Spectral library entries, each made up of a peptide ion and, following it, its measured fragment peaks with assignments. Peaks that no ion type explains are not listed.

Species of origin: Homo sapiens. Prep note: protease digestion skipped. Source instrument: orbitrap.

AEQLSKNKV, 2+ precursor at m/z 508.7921
```text
72.082 [25] immonium V
84.046 [21] immonium E-H2O
84.082 [28] immonium K-NH3
86.098 [16] immonium L/I
101.072 [78] immonium Q
102.056 [22] immonium E
118.087 [7] y1
173.093 [100] a2
201.088 [91] b2
214.156 [5] int(QL-CO)
216.135 [11] int(SK)
240.098 [5] int(EQ-H2O)
242.151 [4] int(QL)
246.181 [12] y2
258.108 [13] int(EQ)
329.146 [54] b3
360.224 [15] y3
399.746 [33] y7-H2O++
400.240 [44] y7-NH3++
441.243 [8] b8-H2O++
442.232 [6] b4
443.262 [7] int(LSKN)
458.272 [21] int(SKNK)
488.318 [18] y4
558.327 [7] y5-NH3
575.351 [46] y5
671.406 [4] y6-NH3
688.438 [48] y6
771.403 [4] b7
798.478 [6] y7-H2O
799.467 [45] y7-NH3
816.489 [54] y7
927.523 [14] y8-H2O
```
Estimated confidence: 0.99